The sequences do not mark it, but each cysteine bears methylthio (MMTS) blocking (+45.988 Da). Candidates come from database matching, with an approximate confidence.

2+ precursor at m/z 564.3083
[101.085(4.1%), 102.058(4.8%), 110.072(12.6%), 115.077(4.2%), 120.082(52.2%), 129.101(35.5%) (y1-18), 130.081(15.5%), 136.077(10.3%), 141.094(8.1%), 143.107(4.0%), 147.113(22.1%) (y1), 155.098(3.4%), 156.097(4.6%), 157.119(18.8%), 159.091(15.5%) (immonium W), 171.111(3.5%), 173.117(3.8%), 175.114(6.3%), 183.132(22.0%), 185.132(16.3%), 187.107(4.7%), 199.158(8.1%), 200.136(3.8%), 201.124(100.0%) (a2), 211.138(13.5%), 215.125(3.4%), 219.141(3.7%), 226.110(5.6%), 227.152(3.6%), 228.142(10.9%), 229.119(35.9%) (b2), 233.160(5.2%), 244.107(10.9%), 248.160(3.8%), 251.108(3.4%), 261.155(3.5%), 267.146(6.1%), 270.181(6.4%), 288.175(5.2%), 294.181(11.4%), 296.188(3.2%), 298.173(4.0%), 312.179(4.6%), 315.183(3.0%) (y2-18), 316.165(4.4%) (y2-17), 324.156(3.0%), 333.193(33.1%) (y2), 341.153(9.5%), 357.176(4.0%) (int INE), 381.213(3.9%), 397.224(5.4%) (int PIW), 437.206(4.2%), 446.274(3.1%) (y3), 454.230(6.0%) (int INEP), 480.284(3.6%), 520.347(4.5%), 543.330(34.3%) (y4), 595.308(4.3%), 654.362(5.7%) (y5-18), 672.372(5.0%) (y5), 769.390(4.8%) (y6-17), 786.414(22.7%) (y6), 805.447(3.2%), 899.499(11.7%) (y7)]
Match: DLINEPIWK - very high
Mods: none
Formula: C53H82N12O15
Cleavages seen: 7 of 8

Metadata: In terms of species, the sample is from Solanum tuberosum. Lyophilized tuber tissue solubilized in ammonium bicarbonate/SDS, acetone precipitated, Lys-C and trypsin digested; nanoACQUITY BEH C18 nano-LC (5-35% acetonitrile, 180 min) coupled to Q Exactive, data-dependent MS/MS. Conditions of this sample: material: tuber tissue. Protein cleavage by trypsin. MS/MS acquired on Q Exactive.